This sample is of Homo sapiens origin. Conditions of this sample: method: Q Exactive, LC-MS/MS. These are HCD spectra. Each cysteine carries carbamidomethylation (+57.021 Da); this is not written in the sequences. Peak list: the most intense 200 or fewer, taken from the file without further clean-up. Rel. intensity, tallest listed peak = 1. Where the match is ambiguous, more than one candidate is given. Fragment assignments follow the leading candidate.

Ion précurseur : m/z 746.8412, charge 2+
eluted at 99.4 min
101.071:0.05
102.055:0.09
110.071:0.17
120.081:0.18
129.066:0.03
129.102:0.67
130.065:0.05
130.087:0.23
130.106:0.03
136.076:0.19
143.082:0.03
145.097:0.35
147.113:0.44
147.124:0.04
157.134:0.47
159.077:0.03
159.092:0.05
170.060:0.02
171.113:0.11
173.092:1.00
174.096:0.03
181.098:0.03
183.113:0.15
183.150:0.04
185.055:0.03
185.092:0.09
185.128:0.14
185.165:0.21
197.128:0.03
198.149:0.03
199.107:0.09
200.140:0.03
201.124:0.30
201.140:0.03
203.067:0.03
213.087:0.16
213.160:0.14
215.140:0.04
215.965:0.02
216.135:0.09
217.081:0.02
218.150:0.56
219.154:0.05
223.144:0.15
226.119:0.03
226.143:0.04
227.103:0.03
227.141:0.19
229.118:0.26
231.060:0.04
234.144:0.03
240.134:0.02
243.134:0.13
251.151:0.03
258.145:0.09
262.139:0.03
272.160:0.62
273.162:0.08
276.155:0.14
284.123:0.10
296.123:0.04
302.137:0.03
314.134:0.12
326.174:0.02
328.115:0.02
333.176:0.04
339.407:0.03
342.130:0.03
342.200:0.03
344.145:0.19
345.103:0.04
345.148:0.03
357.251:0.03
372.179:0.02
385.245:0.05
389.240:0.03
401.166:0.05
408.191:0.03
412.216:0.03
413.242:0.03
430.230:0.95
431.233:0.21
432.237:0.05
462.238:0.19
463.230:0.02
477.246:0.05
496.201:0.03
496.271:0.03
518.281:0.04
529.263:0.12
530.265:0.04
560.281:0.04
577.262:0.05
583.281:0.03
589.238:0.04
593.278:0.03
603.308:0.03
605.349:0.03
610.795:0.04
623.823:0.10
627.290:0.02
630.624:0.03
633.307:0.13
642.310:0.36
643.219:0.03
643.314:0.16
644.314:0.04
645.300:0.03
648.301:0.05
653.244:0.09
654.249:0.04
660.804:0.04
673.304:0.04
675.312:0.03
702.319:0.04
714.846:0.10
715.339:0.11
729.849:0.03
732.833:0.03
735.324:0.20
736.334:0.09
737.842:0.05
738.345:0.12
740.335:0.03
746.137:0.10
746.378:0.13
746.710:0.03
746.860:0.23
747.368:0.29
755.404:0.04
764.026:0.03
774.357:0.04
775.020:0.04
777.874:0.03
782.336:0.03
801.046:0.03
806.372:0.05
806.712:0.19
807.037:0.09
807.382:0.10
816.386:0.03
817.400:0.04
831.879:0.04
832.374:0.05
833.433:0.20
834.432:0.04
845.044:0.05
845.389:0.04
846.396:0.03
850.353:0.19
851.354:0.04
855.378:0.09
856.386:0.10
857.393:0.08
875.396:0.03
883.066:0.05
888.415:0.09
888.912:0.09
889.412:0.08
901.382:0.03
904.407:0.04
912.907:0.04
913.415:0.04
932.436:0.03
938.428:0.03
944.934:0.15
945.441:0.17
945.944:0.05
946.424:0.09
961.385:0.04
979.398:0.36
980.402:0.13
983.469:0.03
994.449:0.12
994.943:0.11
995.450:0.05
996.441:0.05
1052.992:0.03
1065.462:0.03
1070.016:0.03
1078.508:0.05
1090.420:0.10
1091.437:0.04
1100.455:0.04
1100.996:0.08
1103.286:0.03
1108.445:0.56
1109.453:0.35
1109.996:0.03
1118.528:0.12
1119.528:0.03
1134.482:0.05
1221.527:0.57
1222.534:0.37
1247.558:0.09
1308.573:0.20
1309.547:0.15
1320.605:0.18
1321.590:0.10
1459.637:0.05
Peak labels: 147.113 y1+, 276.155 y2+, 462.238 y3+, 577.262 y4+, 648.301 y5+, 735.324 y6+, 850.353 y7+, 979.398 y8+, 1108.445 y9+, 1221.527 y10+, 1320.605 y11+, 660.804 y11++, 173.092 b2+, 272.160 b3+, 385.245 b4+, 845.389 b8+, 129.102 y1-H2O+, 130.087 y1-NH3+, 258.145 y2-H2O+, 961.385 y8-H2O+, 496.271 b5-H2O+, 145.097 a2+, 357.251 a4+, 737.842 prec-H2O++, 342.200 internal VLE, 372.179 internal LEE, 413.242 internal AVLE, 102.055 immonium E, 159.092 immonium W, 130.106 y1-H2O+ 13C, 174.096 b2+ 13C, 273.162 b3+ 13C, 736.334 y6+ 13C, 846.396 b8+ 13C, 851.354 y7+ 13C, 980.402 y8+ 13C, 1109.453 y9+ 13C, 1222.534 y10+ 13C
Sequence: TAVLEEDSADWEK
Est. probability: 0.99
Also possible: none
Precursor error: -3.4 ppm; Bond coverage: 11 of 12; Protein match: Synapse-associated protein 1 (SYAP1, Q96A49); Position in protein: 306-318; Taxon: Homo sapiens; Stretches of unproven order: T1-A2